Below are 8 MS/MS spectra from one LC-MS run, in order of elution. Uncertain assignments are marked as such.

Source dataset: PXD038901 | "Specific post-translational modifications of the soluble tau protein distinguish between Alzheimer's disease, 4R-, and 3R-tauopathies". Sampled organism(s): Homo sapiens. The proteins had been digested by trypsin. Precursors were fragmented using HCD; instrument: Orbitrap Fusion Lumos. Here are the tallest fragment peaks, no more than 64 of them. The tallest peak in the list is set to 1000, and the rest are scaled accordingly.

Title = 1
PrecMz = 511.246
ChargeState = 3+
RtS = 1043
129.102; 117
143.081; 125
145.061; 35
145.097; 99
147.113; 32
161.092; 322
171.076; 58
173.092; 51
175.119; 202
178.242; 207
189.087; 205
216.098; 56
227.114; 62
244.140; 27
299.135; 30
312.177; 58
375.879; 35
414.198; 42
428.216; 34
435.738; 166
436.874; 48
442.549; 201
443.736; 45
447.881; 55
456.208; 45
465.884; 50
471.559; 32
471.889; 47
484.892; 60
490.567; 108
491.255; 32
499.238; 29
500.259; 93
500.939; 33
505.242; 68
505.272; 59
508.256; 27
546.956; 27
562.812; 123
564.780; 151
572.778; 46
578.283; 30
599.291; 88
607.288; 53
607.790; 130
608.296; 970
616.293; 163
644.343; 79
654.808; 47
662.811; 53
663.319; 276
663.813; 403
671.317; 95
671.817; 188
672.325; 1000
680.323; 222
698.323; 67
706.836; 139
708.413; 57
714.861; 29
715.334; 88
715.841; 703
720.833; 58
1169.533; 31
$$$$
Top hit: TSQSEETRVW[+15.9949]HR, likely
Matched peaks: 161.09 = a2 | 171.08 = b2-H2O | 175.12 = y1 | 189.09 = b2 | 216.10 = internal SQ | 299.14 = b3-H2O | 312.18 = y2 | 435.74 = y6 2+ | 491.26 = y7-H2O 2+ | 500.26 = y7 2+ | 505.24 = p-H2O 3+ | 564.78 = y8 2+ | 599.29 = y9-H2O 2+ | 608.30 = y9 2+ | 663.32 = y10-H2O 2+ | 663.81 = y10-NH3 2+ | 672.33 = y10 2+ | 706.84 = y11-H2O 2+ | 715.84 = y11 2+

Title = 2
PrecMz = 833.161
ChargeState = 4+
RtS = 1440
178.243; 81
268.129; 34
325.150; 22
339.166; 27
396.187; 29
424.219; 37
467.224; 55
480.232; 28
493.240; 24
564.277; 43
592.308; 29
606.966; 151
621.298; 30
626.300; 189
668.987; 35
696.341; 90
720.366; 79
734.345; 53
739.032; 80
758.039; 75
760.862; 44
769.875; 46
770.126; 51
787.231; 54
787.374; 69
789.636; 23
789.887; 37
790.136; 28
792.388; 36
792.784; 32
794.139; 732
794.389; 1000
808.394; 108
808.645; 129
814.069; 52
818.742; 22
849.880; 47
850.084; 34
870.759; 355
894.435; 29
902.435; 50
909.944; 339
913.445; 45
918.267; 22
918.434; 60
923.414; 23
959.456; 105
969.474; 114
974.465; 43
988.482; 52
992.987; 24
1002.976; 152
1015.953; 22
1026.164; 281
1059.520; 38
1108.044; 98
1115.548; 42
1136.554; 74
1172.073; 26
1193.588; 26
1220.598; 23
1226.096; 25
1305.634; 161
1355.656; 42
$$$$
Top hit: VGPP[+15.9949]GPAGAP[+15.9949]GPAGPLGEP[+15.9949]GKEGPP[+15.9949]GLRGDP[+15.9949]GSHGR, unlikely
Matched peaks: 268.13 = internal GPP[+15.9949] | 325.15 = internal GPP[+15.9949]G | 339.17 = internal P[+15.9949]GPA | 396.19 = internal P[+15.9949]GPAG | 424.22 = b5 | 467.22 = internal P[+15.9949]GPAGA | 493.24 = internal PP[+15.9949]GPAG | 592.31 = b7 | 606.97 = y18 3+ | 626.30 = y6 | 668.99 = y20 3+ | 696.34 = y14 2+ | 720.37 = b9 | 739.03 = y22 3+ | 758.04 = y23 3+ | 760.86 = y15 2+ | 769.88 = y33 4+ | 770.13 = y33 4+ isotope | 794.14 = y34 4+ | 794.39 = y34 4+ isotope | 808.39 = y35 4+ | 808.65 = y35 4+ isotope | 814.07 = y25 3+ | 870.76 = y27 3+ | 894.44 = y28 3+ | 909.94 = y18 2+ | 913.45 = y29 3+ | 969.47 = y31 3+ | 974.47 = y19 2+ | 988.48 = y32 3+ | 1002.98 = y20 2+ | 1026.16 = y33 3+ | 1059.52 = y21 2+ | 1108.04 = y22 2+ | 1115.55 = b14 | 1136.55 = y23 2+ | 1172.07 = y24 2+ | 1220.60 = y25 2+ | 1305.63 = y27 2+

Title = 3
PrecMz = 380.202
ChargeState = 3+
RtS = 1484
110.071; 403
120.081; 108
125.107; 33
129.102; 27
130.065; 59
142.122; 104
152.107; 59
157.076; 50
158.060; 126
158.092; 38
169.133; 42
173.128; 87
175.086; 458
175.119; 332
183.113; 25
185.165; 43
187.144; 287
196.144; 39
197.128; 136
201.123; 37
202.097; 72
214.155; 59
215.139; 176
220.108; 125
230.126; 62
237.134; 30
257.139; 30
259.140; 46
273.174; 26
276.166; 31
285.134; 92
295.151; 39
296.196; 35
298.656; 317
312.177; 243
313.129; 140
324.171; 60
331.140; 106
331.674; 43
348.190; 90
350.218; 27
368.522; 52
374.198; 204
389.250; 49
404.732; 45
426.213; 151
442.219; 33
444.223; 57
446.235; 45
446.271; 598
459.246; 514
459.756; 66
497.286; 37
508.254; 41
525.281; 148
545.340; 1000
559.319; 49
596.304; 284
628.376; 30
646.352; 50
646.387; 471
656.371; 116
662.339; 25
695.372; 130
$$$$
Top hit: W[+15.9949]QIVHFHR, possible; else QW[+15.9949]IVHFHR, unlikely
Matched peaks under the best match: 110.07 = immonium H | 120.08 = immonium F | 158.09 = y1-NH3 | 175.09 = a1 | 175.12 = y1 | 230.13 = y3 2+ | 237.13 = internal VH | 257.14 = internal HF-CO | 285.13 = internal HF | 295.15 = y2-NH3 | 298.66 = y4 2+ | 312.18 = y2 | 313.13 = b2-H2O | 331.14 = b2 | 331.67 = b5-H2O 2+ | 348.19 = y5 2+ | 350.22 = internal IVH | 374.20 = p-H2O 3+ | 404.73 = y6 2+ | 426.21 = b3-H2O | 442.22 = y3-NH3 | 444.22 = b3 | 459.25 = y3 | 497.29 = internal IVHF | 525.28 = b4-H2O | 596.30 = y4 | 662.34 = b5-H2O | 695.37 = y5

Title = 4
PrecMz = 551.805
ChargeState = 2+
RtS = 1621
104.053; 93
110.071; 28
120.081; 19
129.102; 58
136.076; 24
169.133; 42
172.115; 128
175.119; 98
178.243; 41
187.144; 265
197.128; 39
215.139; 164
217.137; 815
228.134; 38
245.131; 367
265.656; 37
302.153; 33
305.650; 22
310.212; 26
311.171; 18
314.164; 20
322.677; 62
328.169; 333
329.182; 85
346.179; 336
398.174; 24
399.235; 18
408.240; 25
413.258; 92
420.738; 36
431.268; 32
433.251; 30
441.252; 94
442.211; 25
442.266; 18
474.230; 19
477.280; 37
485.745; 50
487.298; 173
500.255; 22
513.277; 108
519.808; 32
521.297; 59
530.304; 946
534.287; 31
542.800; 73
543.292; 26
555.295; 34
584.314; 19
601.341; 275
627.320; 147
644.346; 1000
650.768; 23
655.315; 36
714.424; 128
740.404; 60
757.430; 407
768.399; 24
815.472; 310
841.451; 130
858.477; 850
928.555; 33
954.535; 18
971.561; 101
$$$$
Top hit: MLTINPSK[+43.0058]R, probable
Calculated mass: 1101.5965 Da
Explained intensity: 79%
Protein match: Calcium/calmodulin-dependent protein kinase type II subunit alpha (CAMK2A, Q9UQM7)
Residues: 251-259
Matched peaks: 104.05 = immonium M | 175.12 = y1 | 187.14 = internal LT-CO | 197.13 = internal LT-H2O | 215.14 = internal LT | 217.14 = a2 | 228.13 = internal IN | 245.13 = b2 | 265.66 = y4 2+ | 311.17 = internal TIN-H2O | 314.16 = y5-NH3 2+ | 322.68 = y5 2+ | 328.17 = b3-H2O | 329.18 = internal TIN | 346.18 = b3 | 420.74 = y7-H2O 2+ | 433.25 = y3 | 441.25 = b4-H2O | 442.27 = internal LTIN | 477.28 = y8-H2O 2+ | 513.28 = y4-NH3 | 530.30 = y4 | 542.80 = p-H2O 2+ | 543.29 = p-NH3 2+ | 555.30 = b5-H2O | 627.32 = y5-NH3 | 644.35 = y5 | 740.40 = y6-NH3 | 757.43 = y6 | 841.45 = y7-NH3 | 858.48 = y7 | 954.54 = y8-NH3 | 971.56 = y8

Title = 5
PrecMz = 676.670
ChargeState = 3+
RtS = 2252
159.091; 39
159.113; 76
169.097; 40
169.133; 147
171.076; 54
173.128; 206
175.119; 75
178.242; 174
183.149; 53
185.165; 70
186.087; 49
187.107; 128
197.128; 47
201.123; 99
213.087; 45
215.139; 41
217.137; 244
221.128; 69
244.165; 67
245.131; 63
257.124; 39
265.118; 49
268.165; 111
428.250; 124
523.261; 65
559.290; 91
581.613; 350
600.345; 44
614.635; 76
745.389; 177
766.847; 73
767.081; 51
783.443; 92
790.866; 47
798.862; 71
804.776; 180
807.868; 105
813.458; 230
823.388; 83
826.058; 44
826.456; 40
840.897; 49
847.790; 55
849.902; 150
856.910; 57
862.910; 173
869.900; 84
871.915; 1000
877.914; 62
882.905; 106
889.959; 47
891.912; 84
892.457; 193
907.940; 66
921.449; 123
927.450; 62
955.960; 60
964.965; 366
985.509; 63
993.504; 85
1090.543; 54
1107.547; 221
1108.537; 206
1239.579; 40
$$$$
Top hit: VSVPLIAQGNSYPSETTVK with a calcium ion in place of two protons (+37.947 Da); the site is not settled, possible
Matched peaks: 159.11 = a2 | 169.10 = b2-H2O | 187.11 = b2 | 257.12 = internal AQG | 268.17 = b3-H2O | 581.61 = y16 3+ | 614.64 = y17 3+ | 766.85 = y14 2+ | 823.39 = y15 2+ | 862.91 = y16-H2O 2+ | 871.92 = y16 2+ | 921.45 = y17 2+ | 955.96 = y18-H2O 2+ | 964.97 = y18 2+

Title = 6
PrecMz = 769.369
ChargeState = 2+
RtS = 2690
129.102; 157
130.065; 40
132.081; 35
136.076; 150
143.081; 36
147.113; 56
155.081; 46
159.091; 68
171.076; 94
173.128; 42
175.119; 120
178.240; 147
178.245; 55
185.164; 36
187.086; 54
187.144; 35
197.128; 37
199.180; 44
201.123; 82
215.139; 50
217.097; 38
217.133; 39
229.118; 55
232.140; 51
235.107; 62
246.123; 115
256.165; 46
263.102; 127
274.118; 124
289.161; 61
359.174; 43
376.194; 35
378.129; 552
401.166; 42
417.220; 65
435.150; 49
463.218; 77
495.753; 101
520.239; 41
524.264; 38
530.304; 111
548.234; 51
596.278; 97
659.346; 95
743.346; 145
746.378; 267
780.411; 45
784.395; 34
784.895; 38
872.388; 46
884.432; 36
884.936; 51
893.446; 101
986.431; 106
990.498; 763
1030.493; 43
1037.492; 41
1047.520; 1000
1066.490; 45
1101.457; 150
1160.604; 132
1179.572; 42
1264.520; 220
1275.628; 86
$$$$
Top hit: FDDLGPFSELQNR, confident
Calculated mass: 1536.7209 Da
Explained intensity: 59%
Protein match: DnaJ homolog subfamily B member 2 (DNAJB2, P25686)
Residues: 117-129
Specificity: one end was not made by the enzyme
Matched peaks: 155.08 = internal GP | 175.12 = y1 | 201.12 = internal DL-CO | 229.12 = internal DL | 235.11 = a2 | 263.10 = b2 | 289.16 = y2 | 378.13 = b3 | 401.17 = internal DDLG | 417.22 = y3 | 495.75 = y8 2+ | 520.24 = a5 | 524.26 = y9 2+ | 530.30 = y4 | 548.23 = b5 | 659.35 = y5 | 746.38 = y6 | 893.45 = y7 | 990.50 = y8 | 1030.49 = y9-NH3 | 1047.52 = y9 | 1160.60 = y10 | 1275.63 = y11

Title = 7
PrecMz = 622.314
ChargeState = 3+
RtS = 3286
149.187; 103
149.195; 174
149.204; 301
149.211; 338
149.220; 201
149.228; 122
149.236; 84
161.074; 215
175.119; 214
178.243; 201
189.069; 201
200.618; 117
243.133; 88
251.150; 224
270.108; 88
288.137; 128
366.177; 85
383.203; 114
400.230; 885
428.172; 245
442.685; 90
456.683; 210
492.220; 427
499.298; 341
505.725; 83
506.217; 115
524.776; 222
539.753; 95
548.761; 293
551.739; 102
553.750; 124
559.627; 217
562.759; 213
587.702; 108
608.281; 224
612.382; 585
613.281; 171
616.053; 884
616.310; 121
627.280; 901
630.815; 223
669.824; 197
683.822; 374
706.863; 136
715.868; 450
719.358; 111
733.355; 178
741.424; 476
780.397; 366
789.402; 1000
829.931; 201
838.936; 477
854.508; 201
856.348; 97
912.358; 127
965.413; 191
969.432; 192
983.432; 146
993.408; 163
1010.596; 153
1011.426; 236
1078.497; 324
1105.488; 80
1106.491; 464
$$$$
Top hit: GMVFGIPDGVLELVPQR, carrying a calcium ion in place of two protons (+37.947 Da) at an undetermined site, probable
Protein match: Basement membrane-specific heparan sulfate proteoglycan core protein (HSPG2, P98160)
Residues: 486-502
Matched peaks: 161.07 = a2 | 175.12 = y1 | 189.07 = b2 | 200.62 = y3 2+ | 243.13 = internal LE | 288.14 = b3 | 383.20 = y3-NH3 | 400.23 = y3 | 499.30 = y4 | 559.63 = y15 3+ | 612.38 = y5 | 616.31 = p-H2O 3+ | 630.82 = y11 2+ | 706.86 = y13-H2O 2+ | 715.87 = y13 2+ | 741.42 = y6 | 780.40 = y14-H2O 2+ | 789.40 = y14 2+ | 829.93 = y15-H2O 2+ | 838.94 = y15 2+ | 854.51 = y7 | 912.36 = b9 | 983.43 = a10 | 993.41 = b10-H2O | 1010.60 = y9 | 1011.43 = b10 | 1106.49 = b11-H2O

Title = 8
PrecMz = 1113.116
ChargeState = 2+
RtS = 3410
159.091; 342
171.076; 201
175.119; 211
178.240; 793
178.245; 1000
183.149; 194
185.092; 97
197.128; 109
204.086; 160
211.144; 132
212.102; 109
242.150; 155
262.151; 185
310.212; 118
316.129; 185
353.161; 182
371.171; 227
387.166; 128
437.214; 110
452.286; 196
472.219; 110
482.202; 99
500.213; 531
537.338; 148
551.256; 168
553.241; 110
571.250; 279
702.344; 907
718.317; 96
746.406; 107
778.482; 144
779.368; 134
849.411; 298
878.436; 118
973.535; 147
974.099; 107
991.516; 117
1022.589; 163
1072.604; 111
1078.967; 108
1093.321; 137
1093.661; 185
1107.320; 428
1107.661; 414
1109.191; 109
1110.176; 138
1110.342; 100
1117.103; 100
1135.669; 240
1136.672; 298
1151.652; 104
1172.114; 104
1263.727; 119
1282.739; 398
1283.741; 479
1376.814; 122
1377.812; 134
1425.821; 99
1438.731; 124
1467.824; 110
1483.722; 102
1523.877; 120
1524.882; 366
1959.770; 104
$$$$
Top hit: AAVPIVNLKDELLFPSWEAL, probable
Calculated mass: 2224.2144 Da
Explained intensity: 19%
Protein match: Collagen alpha-1(XVIII) chain (COL18A1, P39060)
Residues: 1638-1657
Specificity: one end was not made by the enzyme
Matched peaks: 159.09 = immonium W | 242.15 = b3 | 452.29 = b5 | 702.34 = y6 | 778.48 = b8 | 849.41 = y7 | 1263.73 = b12 | 1376.81 = b13 | 1377.81 = b13 isotope | 1523.88 = b14